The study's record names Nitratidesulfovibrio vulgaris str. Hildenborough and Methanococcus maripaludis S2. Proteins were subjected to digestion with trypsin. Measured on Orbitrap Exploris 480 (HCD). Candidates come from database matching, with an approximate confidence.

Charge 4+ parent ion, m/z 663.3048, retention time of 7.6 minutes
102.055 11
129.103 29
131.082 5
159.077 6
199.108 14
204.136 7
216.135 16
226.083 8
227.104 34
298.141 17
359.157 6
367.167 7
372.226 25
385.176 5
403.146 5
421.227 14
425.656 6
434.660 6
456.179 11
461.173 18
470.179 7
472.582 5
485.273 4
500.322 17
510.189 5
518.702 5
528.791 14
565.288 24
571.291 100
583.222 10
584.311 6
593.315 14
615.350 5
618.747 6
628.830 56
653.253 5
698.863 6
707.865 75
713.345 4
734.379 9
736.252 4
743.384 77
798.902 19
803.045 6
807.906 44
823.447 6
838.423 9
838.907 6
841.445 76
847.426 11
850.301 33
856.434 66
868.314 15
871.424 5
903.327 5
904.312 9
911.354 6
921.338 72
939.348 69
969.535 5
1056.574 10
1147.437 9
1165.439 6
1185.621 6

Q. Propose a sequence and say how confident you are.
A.
* ENEEHDNAPEASAAESKPEDKPAGK (prob. 0.99)

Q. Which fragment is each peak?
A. y2 +GK = 204.14, y4 +PA = 372.23, y5 +K = 500.32, y6 +D = 615.35, y8 +PE = 841.45, y8^2+ = 421.23, y9 +K = 969.54, y9^2+ = 485.27, y10 +S = 1056.57, y10^2+ = 528.79, y11 +E = 1185.62, y11^2+ = 593.32, y12^2+ +A = 628.83, y14^2+ +SA = 707.87, y15^2+ +A = 743.38, y16^2+ +E = 807.91, y17^2+ +P = 856.43, y17^3+ = 571.29, y23^3+ = 803.05, b7 = 868.31, b7^2+ = 434.66, b8 +A = 939.35, b8^2+ = 470.18, b9^2+ +P = 518.70, b10 +E = 1165.44, b10^2+ = 583.22, b11^2+ +A = 618.75, y1-H2O = 129.10, y11-H2O^2+ = 584.31, y14-H2O^2+ = 698.86, y15-H2O^2+ = 734.38, y16-H2O^2+ = 798.90, y17-H2O^2+ = 847.43, b2-H2O = 226.08, b6-H2O = 736.25, b7-H2O = 850.30, b7-H2O^2+ = 425.66, b8-H2O = 921.34, b8-H2O^2+ = 461.17, b9-NH3^2+ = 510.19, b10-H2O = 1147.44, b12-H2O^2+ = 653.25, a1 = 102.06, a8 = 911.35, internal AS-CO = 131.08, internal AS = 159.08, internal PE-CO = 199.11, internal SK = 216.14, internal PE = 227.10, internal APE = 298.14, internal EASA = 359.16, internal PEAS = 385.18

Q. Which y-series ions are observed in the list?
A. y2, y4, y5, y6, y8, y9, y10, y11, y12, y14, y15, y16, y17 and y23.

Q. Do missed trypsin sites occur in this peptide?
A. Missed sites: 0.

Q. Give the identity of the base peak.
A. The peak at m/z 571.291 is assigned to y17^3+, which represents the last 17 residues (PEASAAESKPEDKPAGK), charge 3+.

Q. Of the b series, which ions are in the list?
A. b7, b8, b9, b10 and b11.